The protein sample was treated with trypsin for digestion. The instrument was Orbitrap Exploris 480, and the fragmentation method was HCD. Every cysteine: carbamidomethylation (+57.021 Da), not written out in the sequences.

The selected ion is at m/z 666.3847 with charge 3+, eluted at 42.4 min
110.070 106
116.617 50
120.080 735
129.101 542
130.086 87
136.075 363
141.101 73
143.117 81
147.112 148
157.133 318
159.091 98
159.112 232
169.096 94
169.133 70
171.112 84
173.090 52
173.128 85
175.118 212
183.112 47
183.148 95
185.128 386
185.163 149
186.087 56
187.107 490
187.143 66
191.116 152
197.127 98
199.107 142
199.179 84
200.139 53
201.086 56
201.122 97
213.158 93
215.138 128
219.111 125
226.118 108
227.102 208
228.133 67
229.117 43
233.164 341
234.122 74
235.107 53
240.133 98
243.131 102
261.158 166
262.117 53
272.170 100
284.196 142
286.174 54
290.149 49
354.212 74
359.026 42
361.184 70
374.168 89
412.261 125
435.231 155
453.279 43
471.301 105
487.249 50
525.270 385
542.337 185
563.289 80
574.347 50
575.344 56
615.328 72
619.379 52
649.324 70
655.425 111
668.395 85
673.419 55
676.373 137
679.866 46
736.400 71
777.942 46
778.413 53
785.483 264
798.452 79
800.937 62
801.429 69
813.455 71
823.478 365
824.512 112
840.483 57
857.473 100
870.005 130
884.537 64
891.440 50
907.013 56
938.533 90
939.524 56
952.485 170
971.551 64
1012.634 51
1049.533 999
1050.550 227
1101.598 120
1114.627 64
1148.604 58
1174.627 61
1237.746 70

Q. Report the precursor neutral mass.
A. 1996.132 Da, calculated as (m/z − 1.00728) × 3.

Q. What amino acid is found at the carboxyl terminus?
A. Arginine (R).

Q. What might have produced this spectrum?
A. ALVLELEKYDPALAAKPR - 99%

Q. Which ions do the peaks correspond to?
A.
| m/z | ion |
|---|---|
| 136.08 | immonium Y |
| 157.13 | a2 |
| 175.12 | y1 |
| 185.13 | b2 |
| 272.17 | y2 |
| 284.20 | b3 |
| 412.26 | y8²⁺ |
| 471.30 | y4 |
| 542.34 | y5 |
| 655.43 | y6 |
| 679.87 | y12²⁺ |
| 736.40 | y13²⁺ |
| 800.94 | y14²⁺ |
| 857.47 | y15²⁺ |
| 907.01 | y16²⁺ |
| 938.53 | y9 |
| 1101.60 | y10 |
| 1174.63 | b10 |

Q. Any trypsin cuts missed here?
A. Missed cleavage count: 1; located after K8.

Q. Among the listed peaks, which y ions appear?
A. y1, y2, y4, y5, y6, y8, y9, y10, y12, y13, y14, y15 and y16.

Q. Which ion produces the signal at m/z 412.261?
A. m/z 412.261 is labelled y8²⁺, which refers to the last 8 residues (PALAAKPR), charge 2+.